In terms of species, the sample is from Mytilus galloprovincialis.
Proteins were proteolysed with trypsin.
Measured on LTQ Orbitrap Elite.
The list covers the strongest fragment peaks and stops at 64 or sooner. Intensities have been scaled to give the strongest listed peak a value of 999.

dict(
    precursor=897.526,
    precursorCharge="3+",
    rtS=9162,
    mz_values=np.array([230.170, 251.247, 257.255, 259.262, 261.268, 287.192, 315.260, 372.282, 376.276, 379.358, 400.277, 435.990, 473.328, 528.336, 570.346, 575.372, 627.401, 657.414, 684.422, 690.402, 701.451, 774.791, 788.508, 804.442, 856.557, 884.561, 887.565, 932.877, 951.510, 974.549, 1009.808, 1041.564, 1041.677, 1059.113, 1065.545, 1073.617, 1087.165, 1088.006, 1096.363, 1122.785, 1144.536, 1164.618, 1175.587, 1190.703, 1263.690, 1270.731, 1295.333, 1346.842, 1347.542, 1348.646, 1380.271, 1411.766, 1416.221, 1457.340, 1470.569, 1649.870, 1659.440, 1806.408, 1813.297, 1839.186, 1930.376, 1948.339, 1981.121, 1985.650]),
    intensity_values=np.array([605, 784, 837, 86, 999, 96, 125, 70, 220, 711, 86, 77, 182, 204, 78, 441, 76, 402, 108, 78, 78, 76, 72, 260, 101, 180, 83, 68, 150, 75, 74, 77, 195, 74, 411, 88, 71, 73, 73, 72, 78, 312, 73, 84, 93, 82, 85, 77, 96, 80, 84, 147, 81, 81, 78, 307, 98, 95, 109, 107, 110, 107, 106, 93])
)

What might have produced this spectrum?
- [TMT6plex]-GLQVGK[TMT6plex]PAAFVVNFNDAQK[TMT6plex] 0.99

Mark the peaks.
{"230.170": "intact tag", "287.192": "b1", "372.282": "a2", "376.276": "y1", "400.277": "b2", "528.336": "b3", "575.372": "y3", "627.401": "b4", "684.422": "b5", "690.402": "y4", "804.442": "y5", "951.510": "y6", "1041.677": "b6", "1065.545": "y7", "1073.617": "y16-NH3^2+", "1164.618": "y8", "1263.690": "y9", "1649.870": "y13"}

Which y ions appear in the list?
y1, y3, y4, y5, y6, y7, y8, y9 and y13.

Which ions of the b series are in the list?
b1, b2, b3, b4, b5 and b6.

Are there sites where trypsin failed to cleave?
No, none.

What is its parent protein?
Calponin-homology (CH) domain-containing protein (MGAL_10B092334B, A0A8B6CEG0), residues 2429 to 2447.